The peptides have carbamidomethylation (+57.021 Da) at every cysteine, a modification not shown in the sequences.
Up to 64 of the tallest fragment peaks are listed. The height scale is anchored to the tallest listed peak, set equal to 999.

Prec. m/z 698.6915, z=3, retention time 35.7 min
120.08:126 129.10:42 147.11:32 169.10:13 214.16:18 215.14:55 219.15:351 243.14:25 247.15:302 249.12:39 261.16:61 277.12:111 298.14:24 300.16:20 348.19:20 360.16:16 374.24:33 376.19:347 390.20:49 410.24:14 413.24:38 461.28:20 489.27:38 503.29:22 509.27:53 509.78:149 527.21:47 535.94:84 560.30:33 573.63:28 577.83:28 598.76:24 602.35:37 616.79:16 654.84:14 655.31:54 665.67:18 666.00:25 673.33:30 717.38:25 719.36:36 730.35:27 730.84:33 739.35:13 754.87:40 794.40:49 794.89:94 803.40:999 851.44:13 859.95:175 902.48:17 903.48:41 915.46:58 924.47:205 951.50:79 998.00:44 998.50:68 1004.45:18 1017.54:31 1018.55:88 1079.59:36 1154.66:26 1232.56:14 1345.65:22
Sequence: VFELPAENDKPHDVEINK (0.99)
Modifications: none
Molecular formula: C93H144N24O31
Bond coverage: 15 of 17
Source protein: Vesicle-associated membrane protein-associated protein B/C (VAPB, O95292)
Species: Homo sapiens
Fragment annotation: 120.08 = imm F; 129.10 = y1-H2O; 147.11 = y1; 169.10 = internal PA; 215.14 = internal EL-CO; 219.15 = a2; 243.14 = internal EL; 247.15 = b2; 249.12 = internal FE-CO; 261.16 = y2; 277.12 = internal FE; 298.14 = internal PAE; 348.19 = a3; 374.24 = y3; 376.19 = b3; 390.20 = internal FEL; 461.28 = a4; 489.27 = b4; 503.29 = y4; 527.21 = internal PAEND; 573.63 = y15(3+); 602.35 = y5; 654.84 = y11(2+); 655.31 = internal PAENDK; 665.67 = y17(3+); 666.00 = y17(3+) iso1; 717.38 = y6; 719.36 = y12(2+); 754.87 = y13(2+); 794.40 = y14-H2O(2+); 794.89 = y14-NH3(2+); 803.40 = y14(2+); 859.95 = y15(2+); 915.46 = y16-H2O(2+); 924.47 = y16(2+); 951.50 = y8; 998.00 = y17(2+); 998.50 = y17(2+) iso1; 1079.59 = y9

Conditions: Derived from Homo sapiens. The sample: clinical group: histologically normal; time: adult; material: liver; extract: basic reversed-phase peptide fractionation; method: basic reversed-phase fractionation, LTQ Orbitrap Velos; fraction: 02. Fragmentation = HCD.